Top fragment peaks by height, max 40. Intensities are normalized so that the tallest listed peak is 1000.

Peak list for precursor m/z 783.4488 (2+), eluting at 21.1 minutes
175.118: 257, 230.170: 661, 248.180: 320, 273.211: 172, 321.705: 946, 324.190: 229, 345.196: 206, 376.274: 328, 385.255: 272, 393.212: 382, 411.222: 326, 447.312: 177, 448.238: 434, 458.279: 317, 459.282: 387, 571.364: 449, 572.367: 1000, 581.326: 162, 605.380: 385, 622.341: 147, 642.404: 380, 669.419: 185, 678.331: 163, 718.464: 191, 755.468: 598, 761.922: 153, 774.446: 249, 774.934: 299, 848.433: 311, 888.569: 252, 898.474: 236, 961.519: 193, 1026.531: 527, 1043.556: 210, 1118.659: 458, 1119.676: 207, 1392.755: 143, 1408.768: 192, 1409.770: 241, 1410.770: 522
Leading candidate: [TMT6plex]-W[Dioxidation]TEGLISAAK[TMT6plex], 0.90
PTMs: a TMT 6/10/11-plex tag on the N-terminus, dioxidation on W1 and a TMT 6/10/11-plex tag on K10
Intensity explained: 31%
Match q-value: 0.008
Observed mass: 1564.883 Da
Assigned peaks: tag ion 230.170, y9 1118.659, b1 448.238, y4 605.380, y1 376.274, b5 848.433, p-17(2+) 774.934, y7 888.569, p-18(2+) 774.446, b6 961.519, y5 718.464, y2 447.312, b3 678.331

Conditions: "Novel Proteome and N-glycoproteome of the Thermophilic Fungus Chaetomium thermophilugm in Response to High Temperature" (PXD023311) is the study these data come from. The sample was prepared from Thermochaetoides thermophila. Experimental condition: strain: CGMCC 3.17990; material: mycelium; medium: CCM medium; time: 3 days growth; temperature: 30, 50 and 55 °C mixed in one TMT set; fraction: 9. The digesting enzyme was trypsin. Mass spectrometer Q Exactive Plus, fragmentation HCD.